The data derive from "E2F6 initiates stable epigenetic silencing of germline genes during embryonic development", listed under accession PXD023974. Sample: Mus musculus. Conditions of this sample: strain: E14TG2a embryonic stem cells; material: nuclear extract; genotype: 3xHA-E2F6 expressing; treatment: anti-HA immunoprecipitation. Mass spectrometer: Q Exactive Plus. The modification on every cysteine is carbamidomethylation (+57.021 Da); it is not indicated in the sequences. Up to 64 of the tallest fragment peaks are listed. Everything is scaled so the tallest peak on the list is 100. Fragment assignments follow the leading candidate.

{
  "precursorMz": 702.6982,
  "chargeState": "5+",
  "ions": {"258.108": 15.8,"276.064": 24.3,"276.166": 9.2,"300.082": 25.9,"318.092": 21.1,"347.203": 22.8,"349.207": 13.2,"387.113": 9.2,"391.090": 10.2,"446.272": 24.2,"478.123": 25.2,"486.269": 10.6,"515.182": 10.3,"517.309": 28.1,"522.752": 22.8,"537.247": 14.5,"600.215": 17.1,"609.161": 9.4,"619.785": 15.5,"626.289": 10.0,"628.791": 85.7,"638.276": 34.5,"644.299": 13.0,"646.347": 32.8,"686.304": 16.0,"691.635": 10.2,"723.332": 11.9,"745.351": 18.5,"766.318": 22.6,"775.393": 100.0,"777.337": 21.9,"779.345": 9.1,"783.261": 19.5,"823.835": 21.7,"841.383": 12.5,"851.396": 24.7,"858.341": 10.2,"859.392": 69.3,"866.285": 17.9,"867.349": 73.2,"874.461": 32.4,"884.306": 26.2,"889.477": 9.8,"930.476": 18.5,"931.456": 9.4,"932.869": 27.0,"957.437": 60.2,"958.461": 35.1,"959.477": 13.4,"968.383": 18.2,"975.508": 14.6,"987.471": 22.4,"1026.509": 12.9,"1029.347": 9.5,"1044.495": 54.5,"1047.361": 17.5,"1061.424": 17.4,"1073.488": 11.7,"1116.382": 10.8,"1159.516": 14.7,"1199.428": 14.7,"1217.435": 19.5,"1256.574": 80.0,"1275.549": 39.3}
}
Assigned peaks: 349.207 (y3 +TTK), 486.269 (y4 +H), 777.337 (y6 +MC), 987.471 (y8 +PL), 1044.495 (y9 +G), 522.752 (y9²⁺), 1159.516 (y10 +D), 1256.574 (y11 +P), 628.791 (y11²⁺), 686.304 (y12²⁺ +D), 766.318 (y13²⁺ +C), 823.835 (y14²⁺ +D), 867.349 (y15²⁺ +S), 932.869 (y16²⁺ +M), 968.383 (y17²⁺ +A), 1061.424 (y19²⁺ +GE), 644.299 (b5), 745.351 (b6 +T), 859.392 (b8 +GG), 958.461 (b9 +V), 1073.488 (b10 +D), 537.247 (b10²⁺), 1275.549 (b12 +SD), 638.276 (b12²⁺), 723.332 (b14²⁺ +LG), 619.785 (y11-H2O²⁺), 858.341 (y15-H2O²⁺), 626.289 (b5-H2O), 841.383 (b8-H2O), 930.476 (a9), 258.108 (internal-GEA), 276.064 (internal-DC), 300.082 (internal-DSD-H2O), 318.092 (internal-DSD), 391.090 (internal-DCD), 478.123 (internal-SDCD), 959.477 (b9+i)
Possible peptides:
1. IEHTYTGGVDSDLGEAMSDCDPDGPLMCHTTK (99%)
Molecular formula: C143H221N39O56S4 | Theoretical neutral mass: 3508.4527 Da | Stretches of unproven order: I1-Y5, S11-D12, P25-L26, M27-C28, T30-K32